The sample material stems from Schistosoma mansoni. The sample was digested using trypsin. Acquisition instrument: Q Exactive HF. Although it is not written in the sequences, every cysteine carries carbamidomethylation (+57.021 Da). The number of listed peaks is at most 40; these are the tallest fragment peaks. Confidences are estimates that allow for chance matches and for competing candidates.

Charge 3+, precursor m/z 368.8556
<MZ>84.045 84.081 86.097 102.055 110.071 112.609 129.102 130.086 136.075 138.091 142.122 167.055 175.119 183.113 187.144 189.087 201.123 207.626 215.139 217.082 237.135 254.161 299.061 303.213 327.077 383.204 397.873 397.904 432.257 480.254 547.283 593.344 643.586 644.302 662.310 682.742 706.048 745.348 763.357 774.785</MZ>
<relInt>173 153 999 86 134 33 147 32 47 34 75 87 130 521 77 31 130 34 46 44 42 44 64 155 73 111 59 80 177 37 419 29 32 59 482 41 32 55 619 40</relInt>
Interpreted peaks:
ion	m/z
y1	175.119
y2	303.213
y3	432.257
y4	547.283
y5	662.310
y6	763.357
y3-H2O++	207.626
y5-H2O	644.302
y6-H2O	745.348
a1	102.055
a2	201.123
internal LT-CO	187.144
internal TD-CO	189.087
internal LT	215.139
internal TD	217.082
imm. E-H2O	84.045
imm. K-NH3	84.081
imm. L/I	86.097
ID: EVLTDDEKR (prob. 0.99)
Modified residues: none; Molecular formula: C45H77N13O19; Calculated mass: 1103.5459 Da; Explained intensity: 68%; Bond coverage: 6 of 8; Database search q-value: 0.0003; Protein: Putative DNAj (Hsp40) homolog, subfamily C, member (G4V985); Residues: 432-440; Observed mass: 1103.545 Da; Stretches of unproven order: E1-L3